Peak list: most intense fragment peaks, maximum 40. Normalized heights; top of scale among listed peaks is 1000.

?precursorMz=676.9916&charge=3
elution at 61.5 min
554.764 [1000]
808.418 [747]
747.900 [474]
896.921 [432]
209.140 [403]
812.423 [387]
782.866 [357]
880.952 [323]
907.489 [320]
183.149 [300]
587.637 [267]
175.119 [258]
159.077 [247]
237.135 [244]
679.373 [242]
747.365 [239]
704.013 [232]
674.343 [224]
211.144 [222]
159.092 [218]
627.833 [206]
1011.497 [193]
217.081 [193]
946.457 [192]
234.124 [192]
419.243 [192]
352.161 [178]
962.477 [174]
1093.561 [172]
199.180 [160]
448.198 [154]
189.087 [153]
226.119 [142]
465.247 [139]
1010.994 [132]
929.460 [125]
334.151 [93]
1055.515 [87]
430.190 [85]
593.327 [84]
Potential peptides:
  HVDIPMLDPYREEMAGR | probable
Modifications: none; Elemental formula: C87H137N25O27S2; Calculated monoisotopic mass: 2027.9557 Da; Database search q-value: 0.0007; Species: Mus musculus; Stretches of unproven order: P5-D8, P9-G16
Fragment ions:
554.764 [1000] y9 2+
808.418 [747] ?
747.900 [474] ?
896.921 [432] y15 2+
209.140 [403] a2
812.423 [387] ?
782.866 [357] y13 2+
880.952 [323] ?
907.489 [320] ?
183.149 [300] ?
587.637 [267] ?
175.119 [258] y1
159.077 [247] ?
237.135 [244] b2
679.373 [242] ?
747.365 [239] ?
704.013 [232] ?
674.343 [224] ?
211.144 [222] ?
159.092 [218] ?
627.833 [206] ?
1011.497 [193] ?
217.081 [193] ?
946.457 [192] y16 2+
234.124 [192] ?
419.243 [192] ?
352.161 [178] b3
962.477 [174] ?
1093.561 [172] ?
199.180 [160] ?
448.198 [154] ?
189.087 [153] ?
226.119 [142] ?
465.247 [139] b4
1010.994 [132] ?
929.460 [125] ?
334.151 [93] b3-H2O
1055.515 [87] ?
430.190 [85] ?
593.327 [84] ?

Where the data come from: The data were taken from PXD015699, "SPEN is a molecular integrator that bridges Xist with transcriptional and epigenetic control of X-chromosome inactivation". Species of origin: Mus musculus. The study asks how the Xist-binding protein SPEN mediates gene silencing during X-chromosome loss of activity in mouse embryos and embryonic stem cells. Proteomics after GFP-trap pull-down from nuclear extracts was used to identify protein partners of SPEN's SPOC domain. Recorded for this sample: material: nuclear extract; extract: GFP-trap immunoprecipitate. Proteolytic enzyme: trypsin. Instrument used: Q Exactive HF-X. Fragmentation used: HCD.